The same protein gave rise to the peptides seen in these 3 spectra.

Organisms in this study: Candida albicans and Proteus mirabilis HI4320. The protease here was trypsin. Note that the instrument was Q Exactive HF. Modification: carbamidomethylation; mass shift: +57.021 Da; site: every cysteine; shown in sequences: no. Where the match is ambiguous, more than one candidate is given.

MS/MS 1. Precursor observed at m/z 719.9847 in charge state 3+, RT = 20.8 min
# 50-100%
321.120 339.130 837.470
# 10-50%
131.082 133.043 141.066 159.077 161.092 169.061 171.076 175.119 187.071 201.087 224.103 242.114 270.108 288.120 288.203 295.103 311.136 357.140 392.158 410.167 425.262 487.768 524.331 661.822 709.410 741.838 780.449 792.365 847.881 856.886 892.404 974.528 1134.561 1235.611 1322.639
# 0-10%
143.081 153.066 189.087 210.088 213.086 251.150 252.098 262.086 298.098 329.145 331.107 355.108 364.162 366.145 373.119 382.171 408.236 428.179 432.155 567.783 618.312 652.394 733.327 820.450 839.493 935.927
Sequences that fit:
1. EGTSAETCSTCHGAGQVHLR, very high, 99%
Identified fragments: 133.043 = imm(C(cam)), 159.077 = a(2), 161.092 = internal-TS-28, 169.061 = b(2)-18, 171.076 = internal-TS-18, 175.119 = y(1), 187.071 = b(2), 189.087 = internal-TS, 201.087 = internal-AE, 251.150 = internal-HL, 262.086 = internal-TC, 270.108 = b(3)-18, 288.120 = b(3), 288.203 = y(2), 298.098 = internal-CH, 357.140 = b(4)-18, 408.236 = y(3)-17, 425.262 = y(3), 428.179 = b(5)-18, 487.768 = y(9)^2, 524.331 = y(4), 567.783 = y(10)^2, 618.312 = y(11)^2, 652.394 = y(5), 661.822 = y(12)^2, 709.410 = y(6), 733.327 = y(13)-17^2, 741.838 = y(13)^2, 780.449 = y(7), 792.365 = y(14)^2, 820.450 = y(8)-17, 837.470 = y(8), 847.881 = y(15)-18^2, 856.886 = y(15)^2, 892.404 = y(16)^2, 935.927 = y(17)^2, 974.528 = y(9), 1134.561 = y(10), 1235.611 = y(11), 1322.639 = y(12)

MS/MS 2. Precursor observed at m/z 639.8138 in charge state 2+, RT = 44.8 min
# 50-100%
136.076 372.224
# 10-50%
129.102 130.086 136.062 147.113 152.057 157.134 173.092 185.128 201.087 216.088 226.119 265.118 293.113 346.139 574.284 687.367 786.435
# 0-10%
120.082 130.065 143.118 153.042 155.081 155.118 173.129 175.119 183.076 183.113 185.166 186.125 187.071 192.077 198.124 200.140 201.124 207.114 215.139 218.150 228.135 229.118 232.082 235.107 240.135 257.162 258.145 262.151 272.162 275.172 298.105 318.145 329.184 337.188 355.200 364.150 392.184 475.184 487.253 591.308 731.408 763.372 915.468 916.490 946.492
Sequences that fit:
1. EAYEVLSDPQK, very high, 99%
Identified fragments: 129.102 = y(1)-18, 130.086 = y(1)-17, 136.076 = imm(Y), 147.113 = y(1), 173.092 = a(2), 173.129 = internal-LS-28, 183.076 = b(2)-18, 183.113 = internal-LS-18, 198.124 = internal-PQ-28, 201.087 = b(2), 201.124 = internal-LS, 207.114 = internal-AY-28, 226.119 = internal-PQ, 229.118 = internal-EV, 235.107 = internal-AY, 257.162 = y(2)-18, 258.145 = y(2)-17, 265.118 = internal-YE-28, 275.172 = y(2), 293.113 = internal-YE, 346.139 = b(3)-18, 355.200 = y(3)-17, 364.150 = b(3), 372.224 = y(3), 392.184 = internal-YEV, 475.184 = b(4)-18, 487.253 = y(4), 574.284 = y(5), 687.367 = y(6), 786.435 = y(7)

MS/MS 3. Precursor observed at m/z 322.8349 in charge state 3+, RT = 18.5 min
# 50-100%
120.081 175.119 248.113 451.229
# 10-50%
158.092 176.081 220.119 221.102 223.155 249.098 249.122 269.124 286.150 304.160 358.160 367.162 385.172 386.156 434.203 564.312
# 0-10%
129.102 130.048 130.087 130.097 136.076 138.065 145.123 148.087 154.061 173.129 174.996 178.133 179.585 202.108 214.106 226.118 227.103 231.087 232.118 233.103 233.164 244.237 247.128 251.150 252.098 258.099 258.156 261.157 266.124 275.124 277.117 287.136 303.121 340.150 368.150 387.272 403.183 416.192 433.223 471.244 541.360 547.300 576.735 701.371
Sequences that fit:
1. QHHIFER, very high, 99%
Identified fragments: 120.081 = imm(F), 158.092 = y(1)-17, 175.119 = y(1), 223.155 = internal-HI-28, 226.118 = y(3)^2, 233.164 = internal-IF-28, 247.128 = internal-HH-28, 248.113 = b(2)-18, 249.098 = b(2)-17, 249.122 = internal-FE-28, 251.150 = internal-HI, 261.157 = internal-IF, 266.124 = b(2), 275.124 = internal-HH, 277.117 = internal-FE, 286.150 = y(2)-18, 287.136 = y(2)-17, 304.160 = y(2), 385.172 = b(3)-18, 386.156 = b(3)-17, 403.183 = b(3), 434.203 = y(3)-17, 451.229 = y(3), 564.312 = y(4), 701.371 = y(5)

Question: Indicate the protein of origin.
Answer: Chaperone protein DnaJ (dnaJ, B4F2V6, Proteus mirabilis).

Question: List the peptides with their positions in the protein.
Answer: EAYEVLSDPQK (52-62), EGTSAETCSTCHGAGQVHLR (156-175), QHHIFER (254-260).

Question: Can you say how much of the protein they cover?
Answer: The sequence coverage is 38 of 378 residues, equal to 10%.